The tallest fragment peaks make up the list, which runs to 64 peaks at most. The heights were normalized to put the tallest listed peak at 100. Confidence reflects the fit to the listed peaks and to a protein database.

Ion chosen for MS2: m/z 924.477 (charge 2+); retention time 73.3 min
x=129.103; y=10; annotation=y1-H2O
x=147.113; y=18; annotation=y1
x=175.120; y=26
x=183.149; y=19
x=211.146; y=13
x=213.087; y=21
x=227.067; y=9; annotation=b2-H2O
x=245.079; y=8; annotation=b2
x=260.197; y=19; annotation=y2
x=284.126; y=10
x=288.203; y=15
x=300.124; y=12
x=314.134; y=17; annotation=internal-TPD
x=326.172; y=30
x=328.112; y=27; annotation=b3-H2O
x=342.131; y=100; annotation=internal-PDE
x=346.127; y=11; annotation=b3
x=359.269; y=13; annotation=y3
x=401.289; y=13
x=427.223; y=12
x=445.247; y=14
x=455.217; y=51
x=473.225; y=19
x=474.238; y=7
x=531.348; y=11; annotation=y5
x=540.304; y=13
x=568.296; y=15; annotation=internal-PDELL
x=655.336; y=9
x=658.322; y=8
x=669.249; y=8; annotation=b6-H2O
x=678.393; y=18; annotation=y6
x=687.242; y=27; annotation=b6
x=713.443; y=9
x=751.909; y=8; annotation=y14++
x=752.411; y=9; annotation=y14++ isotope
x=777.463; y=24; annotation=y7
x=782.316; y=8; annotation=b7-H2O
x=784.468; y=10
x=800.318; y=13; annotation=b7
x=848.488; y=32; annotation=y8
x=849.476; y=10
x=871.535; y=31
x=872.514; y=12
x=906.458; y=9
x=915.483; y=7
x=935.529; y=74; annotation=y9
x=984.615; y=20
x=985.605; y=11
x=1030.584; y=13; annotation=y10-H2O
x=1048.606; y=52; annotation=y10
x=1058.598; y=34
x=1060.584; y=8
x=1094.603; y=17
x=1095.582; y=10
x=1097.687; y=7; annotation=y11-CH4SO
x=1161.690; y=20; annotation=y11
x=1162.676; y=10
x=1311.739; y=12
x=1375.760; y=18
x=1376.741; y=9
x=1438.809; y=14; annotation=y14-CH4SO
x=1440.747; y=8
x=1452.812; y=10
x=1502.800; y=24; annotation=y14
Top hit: [Formyl]-DTTPDELLSAVM[Oxidation]TAVLK
Confidence: 85%
Competing matches: -
Formula: C79H134N18O30S
Calculated mass: 1846.9234 Da
Matched intensity: 53%
Bonds covered: 12 of 16
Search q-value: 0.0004
Order not shown by the fragments: D1-T2, P4-E6, T13-A14

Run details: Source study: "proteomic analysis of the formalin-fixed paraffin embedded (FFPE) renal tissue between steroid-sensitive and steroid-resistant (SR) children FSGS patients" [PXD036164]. The sample derives from Homo sapiens. The sample: material: kidney biopsy, formalin-fixed paraffin-embedded; clinical group: focal segmental glomerulosclerosis (children). Protein cleavage by trypsin. Spectra were acquired by HCD fragmentation; the instrument was Q Exactive HF.